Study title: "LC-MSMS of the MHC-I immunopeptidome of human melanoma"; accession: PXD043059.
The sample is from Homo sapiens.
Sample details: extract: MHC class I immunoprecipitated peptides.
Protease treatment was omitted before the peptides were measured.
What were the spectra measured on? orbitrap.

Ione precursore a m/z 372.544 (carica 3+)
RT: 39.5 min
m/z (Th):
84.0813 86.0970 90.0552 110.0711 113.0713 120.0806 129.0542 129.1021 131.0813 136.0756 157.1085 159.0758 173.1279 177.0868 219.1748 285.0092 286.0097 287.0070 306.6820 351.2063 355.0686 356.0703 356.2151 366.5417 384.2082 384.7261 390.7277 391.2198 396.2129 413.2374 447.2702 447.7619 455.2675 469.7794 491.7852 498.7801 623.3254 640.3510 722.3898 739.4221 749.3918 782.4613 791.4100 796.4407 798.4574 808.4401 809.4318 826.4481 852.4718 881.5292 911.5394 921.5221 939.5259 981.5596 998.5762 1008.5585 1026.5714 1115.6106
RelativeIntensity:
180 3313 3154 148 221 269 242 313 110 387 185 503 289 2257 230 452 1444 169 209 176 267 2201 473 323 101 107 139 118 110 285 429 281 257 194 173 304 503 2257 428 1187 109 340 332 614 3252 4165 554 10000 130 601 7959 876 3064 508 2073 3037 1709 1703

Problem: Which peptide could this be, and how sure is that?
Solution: RPRTEVSLSA
Est. probability: 0.99
Other candidates: none found

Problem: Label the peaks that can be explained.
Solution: y1 = 90.0552, y2 = 177.0868, b5 = 640.3510, b6 = 739.4221, b7 = 826.4481, b8 = 939.5259, b9 = 1026.5714, y2-18 = 159.0758, b5-17 = 623.3254, b6-17 = 722.3898, b7-18 = 808.4401, b7-17 = 809.4318, b8-18 = 921.5221, b9-18 = 1008.5585, a7 = 798.4574, a8 = 911.5394, a9 = 998.5762, prec-18^3 = 366.5417, prec = 1115.6106, imm L/I = 86.0970

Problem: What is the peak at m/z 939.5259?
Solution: Identity of m/z 939.5259: b8 - the first 8 residues (RPRTEVSL), charge 1+.